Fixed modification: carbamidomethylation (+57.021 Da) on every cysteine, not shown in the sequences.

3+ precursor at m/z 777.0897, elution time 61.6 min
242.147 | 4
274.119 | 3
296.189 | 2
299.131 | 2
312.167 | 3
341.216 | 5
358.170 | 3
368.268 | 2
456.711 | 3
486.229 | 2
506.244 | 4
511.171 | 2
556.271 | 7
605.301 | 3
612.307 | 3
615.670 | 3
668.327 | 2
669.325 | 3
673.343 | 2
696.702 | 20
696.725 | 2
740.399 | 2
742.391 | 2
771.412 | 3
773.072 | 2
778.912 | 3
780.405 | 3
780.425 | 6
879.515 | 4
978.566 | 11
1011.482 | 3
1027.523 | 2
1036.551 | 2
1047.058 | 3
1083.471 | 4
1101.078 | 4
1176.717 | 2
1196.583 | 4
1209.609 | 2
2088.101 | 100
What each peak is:
- y7, 780.425
- y9 +VV, 978.566
- y11 +VV, 1176.717
- y19, 2088.101
- y19+++, 696.702
- b2 +LQ, 242.147
- parent-NH3+++, 771.412
- int. PESQNL, 669.325
Rank 1: LQPESQNLNEVVVVGYGVQ(deam)KK
Probability: 0.40

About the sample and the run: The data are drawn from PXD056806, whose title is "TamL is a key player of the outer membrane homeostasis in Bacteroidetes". Species: Flavobacterium johnsoniae. Digest: trypsin. The experiment used timsTOF Pro as its mass spectrometer.